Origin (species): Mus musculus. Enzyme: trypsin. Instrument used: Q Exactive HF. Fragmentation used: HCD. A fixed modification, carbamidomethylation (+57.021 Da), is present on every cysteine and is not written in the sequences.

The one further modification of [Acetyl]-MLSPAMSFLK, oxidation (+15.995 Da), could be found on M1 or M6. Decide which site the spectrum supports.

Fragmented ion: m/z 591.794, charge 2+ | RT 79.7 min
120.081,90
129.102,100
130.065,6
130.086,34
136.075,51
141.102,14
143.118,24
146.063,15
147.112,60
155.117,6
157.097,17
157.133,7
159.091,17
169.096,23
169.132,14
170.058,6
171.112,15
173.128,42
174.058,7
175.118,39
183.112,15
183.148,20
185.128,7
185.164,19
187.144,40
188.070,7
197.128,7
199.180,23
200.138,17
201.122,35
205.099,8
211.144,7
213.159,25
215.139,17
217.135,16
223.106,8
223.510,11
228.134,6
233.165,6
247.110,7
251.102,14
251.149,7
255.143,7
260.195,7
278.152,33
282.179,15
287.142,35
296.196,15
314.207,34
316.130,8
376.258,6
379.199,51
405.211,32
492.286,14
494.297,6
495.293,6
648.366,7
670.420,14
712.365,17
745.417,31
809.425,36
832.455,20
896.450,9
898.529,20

The modification is assigned to M6: [Acetyl]-MLSPAM[Oxidation]SFLK. Putting the modification on M6 matches b2 at 287.142, y7^2 at 405.211 and y7 at 809.425; putting it on M1 does not.

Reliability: 0.99
Identified fragments: imm F at 120.081 | y1-H2O at 129.102 | y1-NH3 at 130.086 | a1 at 146.063 | y1 at 147.112 | b1 at 174.058 | y2 at 260.195 | b2 at 287.142 | int. PAM[Oxidation] at 316.130 | y7^2 at 405.211 | y4 at 494.297 | y6-CH4SO at 648.366 | y6 at 712.365 | y7-CH4SO at 745.417 | y7 at 809.425 | y8-CH4SO at 832.455 | y8 at 896.450